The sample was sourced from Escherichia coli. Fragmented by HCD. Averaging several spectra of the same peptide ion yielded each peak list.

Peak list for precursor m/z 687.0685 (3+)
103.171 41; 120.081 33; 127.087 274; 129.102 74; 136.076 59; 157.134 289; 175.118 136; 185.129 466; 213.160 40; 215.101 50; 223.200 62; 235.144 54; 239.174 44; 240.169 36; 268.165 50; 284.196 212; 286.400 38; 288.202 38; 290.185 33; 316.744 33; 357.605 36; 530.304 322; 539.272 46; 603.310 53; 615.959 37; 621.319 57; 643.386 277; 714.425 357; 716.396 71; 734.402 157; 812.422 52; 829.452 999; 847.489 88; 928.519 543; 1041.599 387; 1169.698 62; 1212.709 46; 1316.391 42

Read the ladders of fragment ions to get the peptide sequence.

Charge 3+ and m/z 687.0685 put the neutral mass of the precursor at 2058.184 Da.

Here is the y series, read from the C-terminus and starting from water plus a proton (19.018):
y1 175.118: +156.100 = R
y2 288.202: +113.084 = L/I
y4 530.304: +242.102 = a mass that would fit N + Q
y5 643.386: +113.082 = L/I
y6 714.425: +71.039 = A
y7 829.452: +115.027 = D
y8 928.519: +99.067 = V
y9 1041.599: +113.080 = L/I
y10 1212.709: +171.110 = K(+43.01)
From the final y ion to the full peptide (MH+): 846.48 = an open gap

b series, reading in from the N-terminus, initial value a proton (1.007):
b2 185.129: +184.122 = a mass that would fit A + L/I
b3 284.196: +99.067 = V
b ion 621.319: +337.123 = an open gap
b ion 734.402: +113.083 = L/I
b ion 847.489: +113.087 = L/I

Sequence with mass gaps: [184.122]V[337.123]LLK[Carbamyl]LVDAL[242.102]LR. Any L could be I.

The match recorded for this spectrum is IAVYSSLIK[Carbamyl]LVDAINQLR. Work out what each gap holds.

The gap of 184.122 is IA, calculated 184.121.
The gap of 337.123 is YSS, calculated 337.127.
The gap of 242.102 is NQ, calculated 242.102.
Its calculated mass is 2058.184 Da, and the precursor gives 2058.184.

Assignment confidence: 0.99
Fragment matches: {"136.076": "immonium Y", "157.134": "a2", "175.118": "y1", "185.129": "b2", "213.160": "LV internal", "215.101": "VD internal", "284.196": "b3", "288.202": "y2", "530.304": "y4", "603.310": "b6-H2O", "621.319": "b6", "643.386": "y5", "714.425": "y6", "716.396": "b7-H2O", "734.402": "b7", "812.422": "y7-NH3", "829.452": "y7", "847.489": "b8", "928.519": "y8", "1041.599": "y9", "1212.709": "y10"}